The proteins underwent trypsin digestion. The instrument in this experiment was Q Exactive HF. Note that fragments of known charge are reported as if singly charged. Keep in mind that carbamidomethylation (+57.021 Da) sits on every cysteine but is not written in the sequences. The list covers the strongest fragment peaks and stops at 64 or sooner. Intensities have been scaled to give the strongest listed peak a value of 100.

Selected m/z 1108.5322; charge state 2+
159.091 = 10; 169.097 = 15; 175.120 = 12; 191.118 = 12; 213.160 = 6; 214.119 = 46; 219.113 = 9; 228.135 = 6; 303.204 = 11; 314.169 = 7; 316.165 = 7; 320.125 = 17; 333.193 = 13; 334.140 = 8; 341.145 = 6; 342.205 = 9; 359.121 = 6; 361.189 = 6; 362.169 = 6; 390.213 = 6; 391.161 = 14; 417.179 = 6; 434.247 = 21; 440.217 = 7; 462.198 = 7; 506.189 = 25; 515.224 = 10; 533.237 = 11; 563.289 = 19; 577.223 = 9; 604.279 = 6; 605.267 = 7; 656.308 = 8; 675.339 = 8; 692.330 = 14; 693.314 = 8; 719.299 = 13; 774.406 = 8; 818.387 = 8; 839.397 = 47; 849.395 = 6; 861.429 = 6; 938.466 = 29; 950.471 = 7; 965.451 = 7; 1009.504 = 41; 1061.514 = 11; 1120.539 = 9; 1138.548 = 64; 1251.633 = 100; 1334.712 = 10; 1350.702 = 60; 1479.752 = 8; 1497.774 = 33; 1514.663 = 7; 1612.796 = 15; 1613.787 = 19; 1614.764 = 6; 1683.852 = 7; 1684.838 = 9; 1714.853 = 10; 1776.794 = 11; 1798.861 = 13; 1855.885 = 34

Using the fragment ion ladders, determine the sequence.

The neutral mass of the precursor (m/z 1108.5322, 2+) is 2215.050 Da.

The y ions, taken from the C-terminus, build up from water plus a proton (19.018):
y? 303.204: +284.186 = maybe K + R; order not shown
y? 434.247: +131.043 = M
y? 563.289: +129.042 = E
y? 692.330: +129.041 = E
y? 839.397: +147.067 = F
y? 938.466: +99.069 = V
y? 1009.504: +71.038 = A
y? 1138.548: +129.044 = E
y? 1251.633: +113.085 = L/I
y? 1350.702: +99.069 = V
y? 1497.774: +147.072 = F
y? 1612.796: +115.022 = D
y? 1798.861: +186.065 = maybe W, or A + D, or E + G; order not shown
y? 1855.885: +57.024 = G
MH+ - last y ion: 360.17 = an unassigned stretch

Series: b; read from: N-terminus; start: a proton (1.007):
b? 214.119: +213.112 = maybe G + R, or N + V; order not shown
b? 361.189: +147.070 = F
b? 533.237: +172.048 = maybe D + G; order not shown
b? 604.279: +71.042 = A
b? 719.299: +115.020 = D

The complement of y 1798.861 lies 115.03 from b 533.237: D

Result: <gap 213.112>FGDADFVLEAVFEEM<gap 284.186>, incomplete where a mass is shown. Each L may be isoleucine.

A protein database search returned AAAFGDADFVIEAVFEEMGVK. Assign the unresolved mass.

Gap 213.112 -> AAA (213.111)
Gap 284.186 -> GVK (284.185)
Calculated mass 2215.051 Da; observed 2215.050 Da.

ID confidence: high, 99%
Assignments: 1251.633 = y11, 1138.548 = y10, 1350.702 = y12, 839.397 = y7, 214.119 = b3, 1009.504 = y9, 1855.885 = y17, 1497.774 = y13, 938.466 = y8, 434.247 = y4, 563.289 = y5, 1613.787 = y14 M+1, 320.125 = FGD internal, 1612.796 = y14, 391.161 = AFGD internal, 692.330 = y6, 719.299 = b8, 333.193 = a4, 1798.861 = y16, 191.118 = AF-CO internal, 303.204 = y3, 533.237 = b6, 515.224 = b6-H2O, 1120.539 = y10-H2O, 342.205 = VIE internal, 219.113 = AF internal, 334.140 = ADF internal, 1479.752 = y13-H2O, 314.169 = IEA internal, 604.279 = b7, 359.121 = GDAD internal, 362.169 = DFV internal, 361.189 = b4, 417.179 = EMGV internal, 213.160 = VI internal